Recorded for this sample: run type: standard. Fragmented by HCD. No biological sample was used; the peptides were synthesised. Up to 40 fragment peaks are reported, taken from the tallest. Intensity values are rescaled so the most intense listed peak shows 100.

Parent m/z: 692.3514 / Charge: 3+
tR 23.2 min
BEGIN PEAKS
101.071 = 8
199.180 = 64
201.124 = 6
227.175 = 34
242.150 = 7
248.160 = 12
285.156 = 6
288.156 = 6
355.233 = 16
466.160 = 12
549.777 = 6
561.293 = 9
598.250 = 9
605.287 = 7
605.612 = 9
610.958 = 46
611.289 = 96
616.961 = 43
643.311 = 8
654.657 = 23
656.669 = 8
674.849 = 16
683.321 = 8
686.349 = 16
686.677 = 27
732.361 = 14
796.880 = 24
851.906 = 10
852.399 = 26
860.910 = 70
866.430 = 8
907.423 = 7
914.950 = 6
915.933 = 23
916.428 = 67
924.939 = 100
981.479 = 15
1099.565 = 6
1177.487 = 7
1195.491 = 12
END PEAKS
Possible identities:
1. LLQQEDIHTSGKSNFETK (probable)
Formula: C89H143N25O32 | Matched intensity: 69% | Backbone bonds with an ion: 8 of 17 | Observed mass: 2074.032 Da | Order not fixed by the main ion series: I7-H8, T9-E16, T17-K18
Fragment assignments: {"y2": 248.16, "y10(2+)": 549.78, "y12(2+)": 674.85, "y13(2+)": 732.36, "y14(2+)": 796.88, "y15(2+)": 860.91, "y16(2+)": 924.94, "y16(3+)": 616.96, "y17(2+)": 981.48, "y17(3+)": 654.66, "b2": 227.18, "b3": 355.23, "y15-18(2+)": 851.91, "y15-17(2+)": 852.40, "y16-18(2+)": 915.93, "y16-17(2+)": 916.43, "a2": 199.18, "precursor-18(3+)": 686.35, "precursor-17(3+)": 686.68, "int(LQ)": 242.15, "Imm-Q": 101.07}